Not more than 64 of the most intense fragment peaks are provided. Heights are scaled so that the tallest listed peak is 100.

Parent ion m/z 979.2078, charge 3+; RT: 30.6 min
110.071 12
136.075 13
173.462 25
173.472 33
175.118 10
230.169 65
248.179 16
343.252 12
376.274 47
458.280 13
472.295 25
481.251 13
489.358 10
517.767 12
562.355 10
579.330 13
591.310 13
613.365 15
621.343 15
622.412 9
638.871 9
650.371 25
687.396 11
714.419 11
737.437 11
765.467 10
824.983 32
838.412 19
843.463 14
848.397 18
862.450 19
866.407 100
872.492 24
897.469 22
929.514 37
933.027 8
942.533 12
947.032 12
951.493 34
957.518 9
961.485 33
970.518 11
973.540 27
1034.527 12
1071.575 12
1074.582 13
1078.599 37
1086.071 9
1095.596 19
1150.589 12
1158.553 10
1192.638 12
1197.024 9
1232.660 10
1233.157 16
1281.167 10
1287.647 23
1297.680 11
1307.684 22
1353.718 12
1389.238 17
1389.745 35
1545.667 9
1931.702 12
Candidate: [TMT6plex]-LEIEEVETDVK[TMT6plex]NPSEEFLK[TMT6plex] (secure, 99%)
Modified residues: a TMT 6/10/11-plex tag on the N-terminus, a TMT 6/10/11-plex tag on K11 and a TMT 6/10/11-plex tag on K19
Formula: C123[13C]12H218N25[15N]3O43
Calculated monoisotopic mass: 2934.6046 Da
Protein: Elongation factor 1-gamma-like protein (CTHT_0067860, G0SGX0)
Location: 27-45
Observed mass: 2934.602 Da
Cleavage: one end was not made by the enzyme
Stretches of unproven order: I3-E4, T8-D9, V10-K11, P13-E15
Annotation: intact tag (230.169); b1 (343.252); y1 (376.274); b2 (472.295); y2 (489.358); b4 (714.419); y4 (765.467); y10^2 (824.983); b5 (843.463); b11^2 (872.492); b12^2 (929.514); y12^2 (933.027); b6 (942.533); parent-NH3^3 (973.540); b7 (1071.575); y7 (1078.599); b15^2 (1086.071); b16^2 (1150.589); y8 (1192.638); y17^2 (1232.660); y17^2 13C (1233.157); b9 (1287.647)

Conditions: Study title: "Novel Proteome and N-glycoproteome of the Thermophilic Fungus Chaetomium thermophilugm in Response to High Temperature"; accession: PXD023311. The sample was obtained from Thermochaetoides thermophila. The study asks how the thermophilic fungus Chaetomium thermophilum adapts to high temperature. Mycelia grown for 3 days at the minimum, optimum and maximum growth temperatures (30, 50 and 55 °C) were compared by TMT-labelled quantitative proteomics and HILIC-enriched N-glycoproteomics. The sample: strain: CGMCC 3.17990; material: mycelium; medium: CCM medium; time: 3 days growth; temperature: 30, 50 and 55 °C mixed in one TMT set; fraction: 7. Protein digestion was performed with trypsin. Tandem mass spectra were obtained on Q Exactive Plus by means of HCD fragmentation.